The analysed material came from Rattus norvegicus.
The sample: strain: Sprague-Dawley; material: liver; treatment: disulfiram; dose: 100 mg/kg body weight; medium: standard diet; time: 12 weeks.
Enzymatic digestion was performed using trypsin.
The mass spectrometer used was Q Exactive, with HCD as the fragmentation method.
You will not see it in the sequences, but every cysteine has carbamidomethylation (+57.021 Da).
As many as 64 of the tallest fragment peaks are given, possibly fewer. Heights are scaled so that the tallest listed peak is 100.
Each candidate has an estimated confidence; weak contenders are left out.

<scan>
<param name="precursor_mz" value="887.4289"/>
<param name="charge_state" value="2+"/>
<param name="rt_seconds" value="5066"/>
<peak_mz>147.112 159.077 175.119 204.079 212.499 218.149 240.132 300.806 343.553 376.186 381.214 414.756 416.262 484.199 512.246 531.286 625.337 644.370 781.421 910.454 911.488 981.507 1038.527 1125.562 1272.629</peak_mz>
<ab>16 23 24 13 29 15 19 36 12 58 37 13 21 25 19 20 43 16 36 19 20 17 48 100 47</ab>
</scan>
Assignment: GTVDEFSGAEHIDQLR (prob. 0.90)
Modified residues: none
Molecular formula: C75H116N22O28
Precursor error: +5.8 ppm
Explained intensity: 55%
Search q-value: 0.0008
From protein: Xaa-Pro aminopeptidase 2 (Xpnpep2, Q99MA2)
Position in protein: 390-405
Taxon: Rattus norvegicus
Precursor neutral mass: 1772.843 Da
Order not shown by the fragments: G1-T2, V3-E5, A9-E10, Q14-L15
Labelled peaks:
1125.562	y10
1038.527	y9
1272.629	y11
781.421	y6
484.199	b5-H2O
175.119	y1
159.077	b2
416.262	y3
531.286	y4
240.132	b3-H2O
981.507	y8
644.370	y5